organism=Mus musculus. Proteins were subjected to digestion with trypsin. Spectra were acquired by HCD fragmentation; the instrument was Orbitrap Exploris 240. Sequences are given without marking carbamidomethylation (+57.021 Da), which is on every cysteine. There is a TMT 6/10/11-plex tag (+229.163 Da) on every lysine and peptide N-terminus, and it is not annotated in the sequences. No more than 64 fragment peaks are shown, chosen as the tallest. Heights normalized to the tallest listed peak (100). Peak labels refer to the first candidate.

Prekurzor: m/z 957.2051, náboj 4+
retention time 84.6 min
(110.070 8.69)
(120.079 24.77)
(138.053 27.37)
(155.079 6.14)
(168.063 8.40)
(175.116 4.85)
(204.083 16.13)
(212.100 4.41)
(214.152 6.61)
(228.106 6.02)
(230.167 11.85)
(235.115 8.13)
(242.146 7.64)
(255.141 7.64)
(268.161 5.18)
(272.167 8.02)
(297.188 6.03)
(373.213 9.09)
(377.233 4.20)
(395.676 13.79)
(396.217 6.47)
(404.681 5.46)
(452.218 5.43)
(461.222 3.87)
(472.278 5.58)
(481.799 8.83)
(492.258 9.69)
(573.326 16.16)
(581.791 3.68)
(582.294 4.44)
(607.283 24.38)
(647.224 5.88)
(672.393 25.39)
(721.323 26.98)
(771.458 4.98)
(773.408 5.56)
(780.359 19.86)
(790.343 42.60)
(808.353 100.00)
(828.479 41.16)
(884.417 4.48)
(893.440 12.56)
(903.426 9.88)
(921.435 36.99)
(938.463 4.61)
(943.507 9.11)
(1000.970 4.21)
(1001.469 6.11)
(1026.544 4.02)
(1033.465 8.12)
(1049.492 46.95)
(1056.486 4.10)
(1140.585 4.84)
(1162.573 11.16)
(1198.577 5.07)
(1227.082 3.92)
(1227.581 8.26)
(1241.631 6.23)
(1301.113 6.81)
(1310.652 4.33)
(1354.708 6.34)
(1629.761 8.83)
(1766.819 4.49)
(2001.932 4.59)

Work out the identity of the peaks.
175.12: y1
272.17: y2
373.21: y3
472.28: y4
573.33: y5
672.39: y6
771.46: y7
828.48: y8
943.51: y9
377.23: b1
492.26: b2
607.28: b3
721.32: b4
808.35: b5
921.44: b6
1049.49: b7
1162.57: b8
255.14: y2-NH3
1026.54: y10-CH4SO
1140.59: y11-CH4SO
1241.63: y12-CH4SO
1354.71: y13-CH4SO
1629.76: y15-CH4SO
1766.82: y16-CH4SO
790.34: b5-H2O
903.43: b6-H2O
780.36: a5
893.44: a6
155.08: int(GP)
212.10: int(GPG)
214.15: int(IQ-CO)
235.12: int(PH)
242.15: int(IQ)
268.16: int(PGI)
396.22: int(PGIQ)
647.22: int(PHHCD)
110.07: Imm-H
120.08: Imm-F
230.17: whole tag

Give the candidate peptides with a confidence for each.
FDDNSIQLFGPGIQPHHCDLTNM[Oxidation]DGVVTVTPR
Probability: 0.99
Could also be: -